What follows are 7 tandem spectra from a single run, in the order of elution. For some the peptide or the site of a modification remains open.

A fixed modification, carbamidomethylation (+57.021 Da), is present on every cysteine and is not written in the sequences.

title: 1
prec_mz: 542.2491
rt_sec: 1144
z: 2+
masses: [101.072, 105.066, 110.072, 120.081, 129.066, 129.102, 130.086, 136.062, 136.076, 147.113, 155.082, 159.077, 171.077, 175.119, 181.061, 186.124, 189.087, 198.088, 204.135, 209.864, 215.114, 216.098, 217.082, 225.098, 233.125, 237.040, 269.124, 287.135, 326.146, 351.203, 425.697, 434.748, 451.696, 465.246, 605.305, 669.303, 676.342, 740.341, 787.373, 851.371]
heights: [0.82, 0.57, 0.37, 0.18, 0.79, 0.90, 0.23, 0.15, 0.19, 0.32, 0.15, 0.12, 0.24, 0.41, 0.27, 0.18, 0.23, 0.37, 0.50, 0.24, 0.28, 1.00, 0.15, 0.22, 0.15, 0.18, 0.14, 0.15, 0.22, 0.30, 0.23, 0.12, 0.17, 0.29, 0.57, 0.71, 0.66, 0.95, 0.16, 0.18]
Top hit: GASQAGM[Oxidation]NFGK
Confidence: 0.99
Not ruled out: none
Modified residues: oxidation on M7
Theoretical neutral mass: 1082.4815 Da
Precursor mass error: +2.0 ppm
Cleavages seen: 8 of 10
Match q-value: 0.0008
Labelled peaks:
y1+ 147.113
y2+ 204.135
y3+ 351.203
y4+ 465.246
y6+ 669.303
y7+ 740.341
b2+ 129.066
b3+ 216.098
y1-H2O+ 129.102
y1-NH3+ 130.086
y2-H2O+ 186.124
y6-CH4SO+ 605.305
y7-CH4SO+ 676.342
y8-NH3+ 851.371
b3-H2O+ 198.088
b4-H2O+ 326.146
a2+ 101.072
internal AS 159.077
internal ASQ-H2O 269.124
internal ASQ 287.135
imm F 120.081

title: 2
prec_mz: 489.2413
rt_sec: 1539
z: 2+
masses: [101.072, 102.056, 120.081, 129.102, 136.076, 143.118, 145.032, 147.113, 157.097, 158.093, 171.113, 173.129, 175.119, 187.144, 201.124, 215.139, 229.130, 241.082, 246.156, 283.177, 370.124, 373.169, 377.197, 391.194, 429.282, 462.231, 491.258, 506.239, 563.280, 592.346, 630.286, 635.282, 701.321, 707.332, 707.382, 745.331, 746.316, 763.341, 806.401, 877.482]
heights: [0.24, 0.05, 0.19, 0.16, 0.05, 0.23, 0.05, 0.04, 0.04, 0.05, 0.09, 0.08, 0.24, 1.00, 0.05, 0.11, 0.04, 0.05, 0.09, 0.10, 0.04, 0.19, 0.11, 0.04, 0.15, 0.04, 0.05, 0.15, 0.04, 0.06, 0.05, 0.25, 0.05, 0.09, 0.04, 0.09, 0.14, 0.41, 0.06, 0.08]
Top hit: TLQEEMAR
Confidence: 0.99
Not ruled out: none
Modified residues: none
Theoretical neutral mass: 976.4648 Da
Precursor mass error: +3.3 ppm
Cleavages seen: 6 of 7
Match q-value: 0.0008
Labelled peaks:
y1+ 175.119
y2+ 246.156
y3+ 377.197
y4+ 506.239
y5+ 635.282
y6+ 763.341
b2+ 215.139
y1-NH3+ 158.093
y2-NH3+ 229.130
y6-H2O+ 745.331
y6-NH3+ 746.316
y6-H2O++ 373.169
a2+ 187.144
imm Q 101.072
imm E 102.056

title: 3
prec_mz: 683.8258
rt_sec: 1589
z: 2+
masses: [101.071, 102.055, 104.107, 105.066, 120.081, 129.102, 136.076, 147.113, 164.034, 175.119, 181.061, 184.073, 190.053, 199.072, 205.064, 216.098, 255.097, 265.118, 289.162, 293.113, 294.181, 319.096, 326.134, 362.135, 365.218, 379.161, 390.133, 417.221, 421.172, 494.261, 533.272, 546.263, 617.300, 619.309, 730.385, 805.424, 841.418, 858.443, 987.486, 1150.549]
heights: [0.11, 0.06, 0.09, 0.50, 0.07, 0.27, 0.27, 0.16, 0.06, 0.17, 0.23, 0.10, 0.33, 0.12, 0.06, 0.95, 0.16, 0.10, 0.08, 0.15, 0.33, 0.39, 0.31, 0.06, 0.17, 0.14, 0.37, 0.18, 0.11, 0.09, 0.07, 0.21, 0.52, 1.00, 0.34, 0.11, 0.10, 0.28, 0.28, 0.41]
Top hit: M[Oxidation]GANATPTVTMTR
Confidence: 0.60
Not ruled out: none
Labelled peaks:
y1+ 175.119
y7+ 805.424
b2+ 205.064

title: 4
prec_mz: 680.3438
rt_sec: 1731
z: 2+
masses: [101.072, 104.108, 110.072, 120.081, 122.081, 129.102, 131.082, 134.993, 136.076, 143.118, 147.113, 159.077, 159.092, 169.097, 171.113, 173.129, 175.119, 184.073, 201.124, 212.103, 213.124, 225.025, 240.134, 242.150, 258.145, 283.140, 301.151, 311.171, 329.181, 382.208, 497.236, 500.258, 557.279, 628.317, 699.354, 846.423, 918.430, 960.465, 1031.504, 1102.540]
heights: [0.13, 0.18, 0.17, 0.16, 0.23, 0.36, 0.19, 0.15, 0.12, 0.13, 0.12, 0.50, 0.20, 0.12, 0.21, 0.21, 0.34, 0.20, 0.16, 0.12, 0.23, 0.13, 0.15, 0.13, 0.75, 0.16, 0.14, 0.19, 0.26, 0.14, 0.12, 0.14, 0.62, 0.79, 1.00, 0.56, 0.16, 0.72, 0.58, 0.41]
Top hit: SAVAANFAAGGGGGPR
Confidence: 0.99
Not ruled out: none
Modified residues: none
Theoretical neutral mass: 1358.6691 Da
Precursor mass error: +2.9 ppm
Cleavages seen: 10 of 15
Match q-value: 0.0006
Labelled peaks:
y1+ 175.119
y6+ 500.258
y7+ 557.279
y8+ 628.317
y9+ 699.354
y10+ 846.423
y11+ 960.465
y13+ 1102.540
b2+ 159.077
b3+ 258.145
b4+ 329.181
b3-H2O+ 240.134
b4-H2O+ 311.171
b5-H2O+ 382.208
b6-NH3+ 497.236
a2+ 131.082
internal AV-CO 143.118
internal AV 171.113
internal GGP 212.103
internal AVA 242.150
imm F 120.081

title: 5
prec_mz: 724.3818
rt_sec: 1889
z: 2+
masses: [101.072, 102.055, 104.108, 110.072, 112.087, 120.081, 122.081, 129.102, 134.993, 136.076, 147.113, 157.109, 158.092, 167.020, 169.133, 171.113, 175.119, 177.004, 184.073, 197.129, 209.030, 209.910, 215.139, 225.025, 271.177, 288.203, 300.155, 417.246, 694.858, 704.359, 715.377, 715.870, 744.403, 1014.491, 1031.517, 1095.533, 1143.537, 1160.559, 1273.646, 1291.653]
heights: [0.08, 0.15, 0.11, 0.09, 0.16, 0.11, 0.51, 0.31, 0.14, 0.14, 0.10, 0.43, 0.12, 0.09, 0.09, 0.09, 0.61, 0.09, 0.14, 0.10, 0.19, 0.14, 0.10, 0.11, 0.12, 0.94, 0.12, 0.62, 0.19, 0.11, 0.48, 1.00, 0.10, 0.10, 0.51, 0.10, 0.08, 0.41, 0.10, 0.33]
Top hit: RPVYVETADELR
Confidence: 0.99
Not ruled out: none
Modified residues: none
Theoretical neutral mass: 1446.7467 Da
Precursor mass error: +1.6 ppm
Cleavages seen: 6 of 11
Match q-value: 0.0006
Labelled peaks:
y1+ 175.119
y2+ 288.203
y3+ 417.246
y6+ 704.359
y9+ 1095.533
y11+ 1291.653
b6+ 744.403
b9+ 1031.517
b10+ 1160.559
b11+ 1273.646
y1-H2O+ 157.109
y1-NH3+ 158.092
y2-NH3+ 271.177
b9-NH3+ 1014.491
b10-NH3+ 1143.537
prec-H2O++ 715.377
prec-NH3++ 715.870
internal PV-CO 169.133
internal PV 197.129
imm E 102.055
imm R-NH3 112.087
imm Y 136.076

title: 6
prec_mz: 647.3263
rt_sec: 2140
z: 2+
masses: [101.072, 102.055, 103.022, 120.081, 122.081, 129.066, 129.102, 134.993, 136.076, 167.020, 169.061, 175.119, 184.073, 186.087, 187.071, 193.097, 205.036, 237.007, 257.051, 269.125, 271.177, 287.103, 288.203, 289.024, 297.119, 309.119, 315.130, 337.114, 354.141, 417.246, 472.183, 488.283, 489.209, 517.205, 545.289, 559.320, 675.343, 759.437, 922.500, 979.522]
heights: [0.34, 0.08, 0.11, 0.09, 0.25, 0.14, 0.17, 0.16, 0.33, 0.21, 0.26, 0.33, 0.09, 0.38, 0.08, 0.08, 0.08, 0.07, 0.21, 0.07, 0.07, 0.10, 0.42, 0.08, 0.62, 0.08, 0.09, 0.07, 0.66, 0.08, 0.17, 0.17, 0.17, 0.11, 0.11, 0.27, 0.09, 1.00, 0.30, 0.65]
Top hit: EGQGYISAAELR
Confidence: 0.99
Not ruled out: none
Modified residues: none
Theoretical neutral mass: 1292.6361 Da
Precursor mass error: +1.5 ppm
Cleavages seen: 9 of 11
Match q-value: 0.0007
Labelled peaks:
y1+ 175.119
y2+ 288.203
y3+ 417.246
y4+ 488.283
y5+ 559.320
y7+ 759.437
y8+ 922.500
y9+ 979.522
b2+ 187.071
b3+ 315.130
y2-NH3+ 271.177
y10-H2O++ 545.289
b2-H2O+ 169.061
b3-H2O+ 297.119
b4-H2O+ 354.141
b5-H2O+ 517.205
a1+ 102.055
internal GQ 186.087
imm Q 101.072
imm Y 136.076

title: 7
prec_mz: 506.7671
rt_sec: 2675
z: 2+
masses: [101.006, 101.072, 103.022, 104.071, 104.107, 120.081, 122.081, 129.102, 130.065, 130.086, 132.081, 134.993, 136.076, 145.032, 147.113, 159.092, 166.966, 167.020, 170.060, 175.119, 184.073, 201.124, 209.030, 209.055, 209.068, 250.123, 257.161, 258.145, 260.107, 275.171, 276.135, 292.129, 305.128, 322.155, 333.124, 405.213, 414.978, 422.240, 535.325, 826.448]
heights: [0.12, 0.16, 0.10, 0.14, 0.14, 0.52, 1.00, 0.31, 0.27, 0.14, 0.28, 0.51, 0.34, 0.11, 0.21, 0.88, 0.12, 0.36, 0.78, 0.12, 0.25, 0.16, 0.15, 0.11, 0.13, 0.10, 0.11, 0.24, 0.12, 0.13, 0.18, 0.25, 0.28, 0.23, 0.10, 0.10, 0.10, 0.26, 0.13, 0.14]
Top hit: WYQIFQK
Confidence: 0.99
Not ruled out: none
Modified residues: none
Theoretical neutral mass: 1011.5178 Da
Precursor mass error: +1.8 ppm
Cleavages seen: 5 of 6
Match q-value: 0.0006
Labelled peaks:
y1+ 147.113
y2+ 275.171
y3+ 422.240
y4+ 535.325
y6+ 826.448
y1-H2O+ 129.102
y1-NH3+ 130.086
y2-H2O+ 257.161
y2-NH3+ 258.145
y3-NH3+ 405.213
a2+ 322.155
imm Q 101.072
imm F 120.081
imm Y 136.076
imm W 159.092

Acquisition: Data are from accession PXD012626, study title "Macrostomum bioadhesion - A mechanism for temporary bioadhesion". The sample under study is from Macrostomum lignano. Sample details: strain: DV1. Proteins were subjected to digestion with trypsin. Instrument = Q Exactive; fragmentation = HCD.